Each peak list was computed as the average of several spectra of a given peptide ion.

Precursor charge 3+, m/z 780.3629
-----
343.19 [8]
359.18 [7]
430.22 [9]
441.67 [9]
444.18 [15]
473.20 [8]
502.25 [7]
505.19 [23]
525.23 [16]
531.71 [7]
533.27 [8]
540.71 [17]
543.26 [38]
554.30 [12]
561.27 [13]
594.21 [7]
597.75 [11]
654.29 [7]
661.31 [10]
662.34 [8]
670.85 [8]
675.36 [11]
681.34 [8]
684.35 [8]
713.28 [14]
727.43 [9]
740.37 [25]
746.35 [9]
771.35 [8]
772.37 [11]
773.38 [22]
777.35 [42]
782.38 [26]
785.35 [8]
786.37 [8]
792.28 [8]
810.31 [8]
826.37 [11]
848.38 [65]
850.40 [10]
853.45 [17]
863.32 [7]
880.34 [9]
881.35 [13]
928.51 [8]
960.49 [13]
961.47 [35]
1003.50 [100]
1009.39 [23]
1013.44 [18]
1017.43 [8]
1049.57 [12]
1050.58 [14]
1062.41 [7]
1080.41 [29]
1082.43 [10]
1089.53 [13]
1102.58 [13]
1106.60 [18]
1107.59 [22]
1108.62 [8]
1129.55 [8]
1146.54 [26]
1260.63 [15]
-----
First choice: VM[Oxidation]AM[Oxidation]ESQAEALGQLATDDLEGK [0.90]
Modified residues: oxidation on M2 and oxidation on M4
Monoisotopic mass: 2338.0668 Da
Matched intensity: 28%
Cleavages seen: 10 of 21
Residues whose order the peaks leave open: V1-E5, S6-A8, T16-D17, D18-K22
Explained peaks: y5 = 561.27 | b5 = 594.21 | y7 = 777.35 | b7-NH3 = 792.28 | y8 = 848.38 | b8-NH3 = 863.32 | b8 = 880.34 | y9 = 961.47 | b9 = 1009.39 | b10-H2O = 1062.41 | b10 = 1080.41 | y10 = 1089.53 | y11 = 1146.54

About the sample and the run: Derived from Zea mays. Peptides were fragmented with CID.